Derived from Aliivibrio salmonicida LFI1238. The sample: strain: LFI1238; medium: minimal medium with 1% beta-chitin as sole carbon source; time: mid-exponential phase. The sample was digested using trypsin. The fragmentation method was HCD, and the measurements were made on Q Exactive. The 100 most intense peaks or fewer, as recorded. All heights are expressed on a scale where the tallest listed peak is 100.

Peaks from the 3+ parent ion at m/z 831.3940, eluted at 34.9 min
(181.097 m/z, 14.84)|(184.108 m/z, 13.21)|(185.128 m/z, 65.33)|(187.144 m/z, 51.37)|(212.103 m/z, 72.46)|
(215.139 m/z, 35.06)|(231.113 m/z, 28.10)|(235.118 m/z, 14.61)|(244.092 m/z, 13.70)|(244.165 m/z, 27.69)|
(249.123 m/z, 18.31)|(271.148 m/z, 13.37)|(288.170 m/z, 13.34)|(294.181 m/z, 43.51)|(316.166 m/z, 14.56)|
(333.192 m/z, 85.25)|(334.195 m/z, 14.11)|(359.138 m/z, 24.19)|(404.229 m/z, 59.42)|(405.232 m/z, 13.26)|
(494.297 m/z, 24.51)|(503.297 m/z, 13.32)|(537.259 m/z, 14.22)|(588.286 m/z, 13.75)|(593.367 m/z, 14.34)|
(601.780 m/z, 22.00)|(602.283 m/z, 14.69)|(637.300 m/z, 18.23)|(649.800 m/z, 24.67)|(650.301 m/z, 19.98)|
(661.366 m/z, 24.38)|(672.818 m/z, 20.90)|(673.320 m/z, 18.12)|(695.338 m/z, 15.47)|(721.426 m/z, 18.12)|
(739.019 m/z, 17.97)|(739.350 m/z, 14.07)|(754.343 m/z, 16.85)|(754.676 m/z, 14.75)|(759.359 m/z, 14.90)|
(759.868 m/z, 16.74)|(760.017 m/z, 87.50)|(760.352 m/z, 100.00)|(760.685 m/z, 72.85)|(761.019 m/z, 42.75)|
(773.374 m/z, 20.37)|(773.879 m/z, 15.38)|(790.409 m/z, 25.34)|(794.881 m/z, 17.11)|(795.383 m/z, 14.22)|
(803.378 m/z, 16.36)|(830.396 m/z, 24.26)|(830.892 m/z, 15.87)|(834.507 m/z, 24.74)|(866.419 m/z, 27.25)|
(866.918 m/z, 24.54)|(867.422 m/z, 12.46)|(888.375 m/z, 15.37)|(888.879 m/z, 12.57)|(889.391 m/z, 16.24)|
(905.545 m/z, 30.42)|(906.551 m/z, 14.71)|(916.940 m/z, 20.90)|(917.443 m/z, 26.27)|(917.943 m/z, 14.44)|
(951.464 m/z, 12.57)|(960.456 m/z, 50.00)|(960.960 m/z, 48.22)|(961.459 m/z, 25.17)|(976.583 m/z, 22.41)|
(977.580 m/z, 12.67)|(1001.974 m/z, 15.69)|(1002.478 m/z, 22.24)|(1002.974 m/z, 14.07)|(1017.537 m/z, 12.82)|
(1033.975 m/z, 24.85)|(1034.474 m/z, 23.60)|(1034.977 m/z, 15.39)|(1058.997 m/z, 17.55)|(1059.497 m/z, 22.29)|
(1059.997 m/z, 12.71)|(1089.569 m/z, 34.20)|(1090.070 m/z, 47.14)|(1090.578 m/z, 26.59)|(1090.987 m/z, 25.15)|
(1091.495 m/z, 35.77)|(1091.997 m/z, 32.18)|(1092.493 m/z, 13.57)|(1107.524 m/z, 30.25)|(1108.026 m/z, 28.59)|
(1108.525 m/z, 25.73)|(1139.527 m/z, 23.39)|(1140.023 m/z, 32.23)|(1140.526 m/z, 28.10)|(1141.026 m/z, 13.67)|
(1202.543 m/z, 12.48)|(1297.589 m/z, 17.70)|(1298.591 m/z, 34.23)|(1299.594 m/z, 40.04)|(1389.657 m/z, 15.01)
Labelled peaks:
333.192 → y2
404.229 → y3
503.297 → y4
661.366 → y6
790.409 → y7
1017.537 → y9
1389.657 → y12
773.374 → y13^2+
866.419 → y14^2+
916.940 → y15^2+
960.456 → y16^2+
1033.975 → y17^2+
1090.987 → y18^2+
1139.527 → y19^2+
760.017 → y19^3+
215.139 → b2
316.166 → y2-NH3
1001.974 → y17-CH4SO^2+
1058.997 → y18-CH4SO^2+
1107.524 → y19-CH4SO^2+
294.181 → b3-H2O
187.144 → a2
359.138 → PNM[+15.9949] internal
334.195 → y2 isotope
405.232 → y3 isotope
760.352 → y19^3+ isotope
760.685 → y19^3+ 2nd isotope
761.019 → y19^3+ 3rd isotope
773.879 → y13^2+ isotope
866.918 → y14^2+ isotope
867.422 → y14^2+ 2nd isotope
917.443 → y15^2+ isotope
917.943 → y15^2+ 2nd isotope
960.960 → y16^2+ isotope
961.459 → y16^2+ 2nd isotope
1002.478 → y17-CH4SO^2+ isotope
1002.974 → y17-CH4SO^2+ 2nd isotope
1034.474 → y17^2+ isotope
1034.977 → y17^2+ 2nd isotope
1059.497 → y18-CH4SO^2+ isotope
1059.997 → y18-CH4SO^2+ 2nd isotope
1091.495 → y18^2+ isotope
1091.997 → y18^2+ 2nd isotope
1092.493 → y18^2+ 3rd isotope
1108.026 → y19-CH4SO^2+ isotope
1108.525 → y19-CH4SO^2+ 2nd isotope
1140.023 → y19^2+ isotope
1140.526 → y19^2+ 2nd isotope
1141.026 → y19^2+ 3rd isotope
Rank 1: LTPNM[+15.9949]STWRPC[+57.0215]DQVESAVAWK (0.99)
Mods: oxidation on M5 and carbamidomethylation on C11
Share of listed intensity explained: 58%
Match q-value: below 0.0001
From protein: Transketolase (tktA, B6EMW0)
Protein positions: 485-505
Taxon: Aliivibrio salmonicida
Probable second peptide in the scan: IAMPHARPEDGVNEAALQVTVFK/3 at m/z 831.77, with b2 185.128, y4 494.297, y5 593.367, y6 721.426, y7 834.507, y8 905.545, y9 976.583